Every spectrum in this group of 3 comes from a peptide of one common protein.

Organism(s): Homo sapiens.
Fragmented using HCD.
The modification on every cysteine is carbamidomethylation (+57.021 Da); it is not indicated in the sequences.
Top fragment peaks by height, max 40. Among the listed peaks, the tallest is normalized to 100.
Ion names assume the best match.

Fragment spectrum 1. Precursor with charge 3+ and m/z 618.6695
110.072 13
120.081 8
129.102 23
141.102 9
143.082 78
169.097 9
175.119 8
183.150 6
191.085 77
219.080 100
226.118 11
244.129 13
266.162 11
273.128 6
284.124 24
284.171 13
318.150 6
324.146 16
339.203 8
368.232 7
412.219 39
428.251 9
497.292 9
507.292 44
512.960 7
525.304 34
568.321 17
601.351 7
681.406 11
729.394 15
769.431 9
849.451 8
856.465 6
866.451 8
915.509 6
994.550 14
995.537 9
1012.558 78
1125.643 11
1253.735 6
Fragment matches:
y2 +HK	284.171
y4 +NV	497.292
y5 +A	568.321
y6 +L	681.406
y8 +SF	915.509
y9 +P	1012.558
y10 +L	1125.643
y11 +K	1253.735
y14 3+ +PAD	512.960
b2 +SM	219.080
b3 +V	318.150
y1-H2O	129.102
y2-H2O	266.162
y9-H2O	994.550
y9-NH3	995.537
a2	191.085
int PA-CO	141.102
int PA	169.097
int DK	244.129
int PAD	284.124
int PADK	412.219
int ADKL	428.251
int PADKL	525.304
immonium H	110.072
immonium F	120.081
Candidate peptides: {"SMVPADKLPSFLANVHK": "99%"}

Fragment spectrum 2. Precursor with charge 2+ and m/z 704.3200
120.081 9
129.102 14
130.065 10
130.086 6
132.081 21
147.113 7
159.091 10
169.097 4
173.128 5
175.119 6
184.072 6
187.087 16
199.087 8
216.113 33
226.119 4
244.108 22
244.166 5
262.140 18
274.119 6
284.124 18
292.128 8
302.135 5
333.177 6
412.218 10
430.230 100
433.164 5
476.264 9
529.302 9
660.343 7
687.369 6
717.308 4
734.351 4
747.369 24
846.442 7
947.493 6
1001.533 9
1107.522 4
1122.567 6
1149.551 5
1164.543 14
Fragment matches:
y1 +K	147.113
y2 +D	262.140
y3 +A	333.177
y4 +P	430.230
y5 +V	529.302
y6 +M	660.343
y7 +S	747.369
y8 +V	846.442
y9 +T	947.493
y10 +C	1107.522
y11 +G	1164.543
b2 +WG	244.108
y1-H2O	129.102
y1-NH3	130.086
y4-H2O	412.218
a2	216.113
int PA	169.097
int PAD	284.124
immonium W	159.091
Candidate peptides: {"WGGCTVSMVPADK": "99%"}

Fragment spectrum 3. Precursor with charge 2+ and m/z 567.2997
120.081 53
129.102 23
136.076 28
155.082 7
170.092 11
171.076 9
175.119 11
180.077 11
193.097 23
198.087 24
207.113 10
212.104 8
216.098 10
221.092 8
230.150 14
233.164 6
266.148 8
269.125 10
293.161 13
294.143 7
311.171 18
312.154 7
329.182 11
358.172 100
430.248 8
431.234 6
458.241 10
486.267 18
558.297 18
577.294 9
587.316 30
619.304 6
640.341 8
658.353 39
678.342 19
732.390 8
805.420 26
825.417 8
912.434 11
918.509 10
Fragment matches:
y5	358.172
y6 +K	486.267
y7 +T	587.316
y8 +A	658.353
y9 +F	805.420
y10 +L	918.509
b2 +QS	216.098
b3 +L	329.182
y8-H2O	640.341
b2-H2O	198.087
b3-H2O	311.171
b3-NH3	312.154
b4-H2O	458.241
p-H2O 2+	558.297
int PG	155.082
int PGG	212.104
int TK	230.150
int PGGG	269.125
immonium F	120.081
Candidate peptides: {"QSLFATKPGGGA": "99%"}

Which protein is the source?
N-acetylgalactosamine kinase (GALK2, Q01415).

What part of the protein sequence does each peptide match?
WGGCTVSMVPADK (404-416), SMVPADKLPSFLANVHK (410-426), QSLFATKPGGGA (441-452).

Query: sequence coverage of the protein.
Out of 458 residues, 35; that is 8%.